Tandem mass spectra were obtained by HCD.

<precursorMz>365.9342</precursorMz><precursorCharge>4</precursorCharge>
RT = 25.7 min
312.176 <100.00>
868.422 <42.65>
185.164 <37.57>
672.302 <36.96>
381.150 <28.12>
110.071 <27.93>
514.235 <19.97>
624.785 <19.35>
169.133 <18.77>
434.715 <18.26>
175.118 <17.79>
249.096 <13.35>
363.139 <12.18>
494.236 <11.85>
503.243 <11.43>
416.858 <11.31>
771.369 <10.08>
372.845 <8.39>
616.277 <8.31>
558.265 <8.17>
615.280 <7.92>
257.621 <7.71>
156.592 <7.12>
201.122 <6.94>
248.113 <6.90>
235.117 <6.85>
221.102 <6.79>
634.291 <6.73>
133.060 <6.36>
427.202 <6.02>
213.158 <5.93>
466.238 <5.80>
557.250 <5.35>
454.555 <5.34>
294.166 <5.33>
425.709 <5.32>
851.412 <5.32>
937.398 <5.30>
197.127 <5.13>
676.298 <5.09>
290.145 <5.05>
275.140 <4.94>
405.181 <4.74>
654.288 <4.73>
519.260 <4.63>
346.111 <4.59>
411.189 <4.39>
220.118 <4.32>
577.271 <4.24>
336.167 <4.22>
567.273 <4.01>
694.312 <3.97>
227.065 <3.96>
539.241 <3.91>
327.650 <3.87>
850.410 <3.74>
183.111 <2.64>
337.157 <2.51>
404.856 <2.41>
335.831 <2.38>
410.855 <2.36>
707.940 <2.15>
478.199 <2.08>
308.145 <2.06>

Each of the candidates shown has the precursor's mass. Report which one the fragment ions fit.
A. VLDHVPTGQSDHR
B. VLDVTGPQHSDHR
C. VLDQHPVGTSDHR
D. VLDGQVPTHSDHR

Candidate C, VLDQHPVGTSDHR. b and y ions matched in the spectrum: 11 for A, 11 for B, 20 for C and 11 for D.

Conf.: very high
Fragment ions: 175.118 y1; 312.176 y2; 156.592 y2^2+; 427.202 y3; 514.235 y4; 257.621 y4^2+; 615.280 y5; 308.145 y5^2+; 672.302 y6; 771.369 y7; 868.422 y8; 434.715 y8^2+; 290.145 y8^3+; 503.243 y9^2+; 335.831 y9^3+; 567.273 y10^2+; 624.785 y11^2+; 416.858 y11^3+; 454.555 y12^3+; 213.158 b2; 294.166 y2-H2O; 654.288 y6-H2O; 327.650 y6-H2O^2+; 850.410 y8-H2O; 425.709 y8-H2O^2+; 494.236 y9-H2O^2+; 558.265 y10-H2O^2+; 616.277 y11-NH3^2+; 185.164 a2; 169.133 int PV-CO; 197.127 int PV; 235.117 int HP; 381.150 int DQH; 478.199 int DQHP; 557.250 int PVGTSD; 110.071 immonium H